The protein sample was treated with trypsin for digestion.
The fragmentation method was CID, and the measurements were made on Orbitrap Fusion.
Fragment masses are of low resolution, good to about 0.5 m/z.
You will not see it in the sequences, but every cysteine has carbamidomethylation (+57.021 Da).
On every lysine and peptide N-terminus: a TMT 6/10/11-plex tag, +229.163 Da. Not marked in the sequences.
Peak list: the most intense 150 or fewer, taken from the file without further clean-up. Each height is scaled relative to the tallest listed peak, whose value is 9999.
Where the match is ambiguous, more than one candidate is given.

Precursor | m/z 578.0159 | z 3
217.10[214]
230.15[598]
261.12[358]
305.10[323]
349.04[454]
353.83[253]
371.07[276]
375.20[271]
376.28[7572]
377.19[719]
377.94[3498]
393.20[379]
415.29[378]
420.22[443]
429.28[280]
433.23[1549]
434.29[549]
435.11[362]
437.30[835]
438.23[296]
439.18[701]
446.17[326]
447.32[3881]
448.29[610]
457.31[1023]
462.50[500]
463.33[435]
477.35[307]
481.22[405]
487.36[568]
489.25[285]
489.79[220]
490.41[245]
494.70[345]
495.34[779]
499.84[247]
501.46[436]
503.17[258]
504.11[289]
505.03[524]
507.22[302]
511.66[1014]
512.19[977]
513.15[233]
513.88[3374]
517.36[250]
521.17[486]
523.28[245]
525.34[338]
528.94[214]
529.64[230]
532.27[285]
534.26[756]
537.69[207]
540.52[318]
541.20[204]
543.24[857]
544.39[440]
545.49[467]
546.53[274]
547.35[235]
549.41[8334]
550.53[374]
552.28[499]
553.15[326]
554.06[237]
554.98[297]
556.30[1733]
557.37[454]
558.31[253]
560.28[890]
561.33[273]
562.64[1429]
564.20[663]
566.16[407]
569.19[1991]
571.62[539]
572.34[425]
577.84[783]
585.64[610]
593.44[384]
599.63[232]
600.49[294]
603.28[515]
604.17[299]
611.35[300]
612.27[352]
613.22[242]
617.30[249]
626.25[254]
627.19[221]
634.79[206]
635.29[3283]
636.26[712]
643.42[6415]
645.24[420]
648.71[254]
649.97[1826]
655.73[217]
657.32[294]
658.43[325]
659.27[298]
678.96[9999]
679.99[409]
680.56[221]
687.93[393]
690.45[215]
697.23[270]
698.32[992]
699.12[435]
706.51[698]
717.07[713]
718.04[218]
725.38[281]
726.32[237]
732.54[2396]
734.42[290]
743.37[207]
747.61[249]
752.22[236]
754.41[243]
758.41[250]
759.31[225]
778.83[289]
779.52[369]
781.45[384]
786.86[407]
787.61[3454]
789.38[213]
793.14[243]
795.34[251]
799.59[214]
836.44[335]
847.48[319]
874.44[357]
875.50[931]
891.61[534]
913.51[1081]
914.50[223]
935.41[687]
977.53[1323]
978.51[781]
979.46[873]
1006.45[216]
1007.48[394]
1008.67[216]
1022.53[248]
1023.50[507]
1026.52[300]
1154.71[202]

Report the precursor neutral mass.
1731.026 Da, the result of (m/z minus 1.00728) times 3.

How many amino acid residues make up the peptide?
A total of 13 residues.

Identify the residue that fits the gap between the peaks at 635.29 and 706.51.
A difference of 71.22 is observed; it matches alanine (A), residue mass 71.04.

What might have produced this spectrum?
  INQLTGGLAGMAK	0.99

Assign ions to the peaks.
376.28 -> y1 | 447.32 -> y2 | 635.29 -> y4 | 706.51 -> y5 | 457.31 -> b2 | 698.32 -> b4 | 913.51 -> b7 | 1026.52 -> b8 | 513.88 -> b8²⁺ | 549.41 -> b9²⁺ | 1154.71 -> b10 | 643.42 -> b11²⁺ | 678.96 -> b12²⁺ | 560.28 -> y3-H2O | 377.19 -> y1 iso1 | 636.26 -> y4 iso1 | 914.50 -> b7 iso1